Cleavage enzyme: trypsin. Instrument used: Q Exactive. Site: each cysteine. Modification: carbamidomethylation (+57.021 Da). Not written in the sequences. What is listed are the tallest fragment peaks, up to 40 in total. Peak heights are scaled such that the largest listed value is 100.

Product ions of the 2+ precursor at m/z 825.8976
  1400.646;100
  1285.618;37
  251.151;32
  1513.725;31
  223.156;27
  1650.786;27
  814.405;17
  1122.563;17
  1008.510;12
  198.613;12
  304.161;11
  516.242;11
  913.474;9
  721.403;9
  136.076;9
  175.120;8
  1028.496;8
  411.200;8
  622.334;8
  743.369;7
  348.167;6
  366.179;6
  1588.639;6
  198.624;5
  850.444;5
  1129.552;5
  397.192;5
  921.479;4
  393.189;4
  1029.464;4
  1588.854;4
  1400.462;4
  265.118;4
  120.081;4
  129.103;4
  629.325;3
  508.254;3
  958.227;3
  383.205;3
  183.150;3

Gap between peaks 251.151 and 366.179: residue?
Subtraction gives 115.028, which matches the residue mass of aspartate (D) (115.027).

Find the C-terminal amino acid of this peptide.
It is arginine (R).

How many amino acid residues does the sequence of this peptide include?
15 residues long.

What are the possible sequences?
HLDYNSAEVFAAASR
Confidence: 0.99
Alternatives: nothing close

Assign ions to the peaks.
175.120 -> y1; 622.334 -> y6; 721.403 -> y7; 850.444 -> y8; 921.479 -> y9; 1008.510 -> y10; 1122.563 -> y11; 1285.618 -> y12; 1400.646 -> y13; 1513.725 -> y14; 251.151 -> b2; 366.179 -> b3; 1029.464 -> b9; 348.167 -> b3-H2O; 223.156 -> a2; 1650.786 -> precursor; 120.081 -> F immonium; 136.076 -> Y immonium
Another precursor seems to contribute: EYDDTDVANLPDER, 2+, precursor 826.36. Ions: 304.161 -> y2; 516.242 -> y4; 629.325 -> y5; 743.369 -> y6; 814.405 -> y7; 913.474 -> y8; 1129.552 -> y10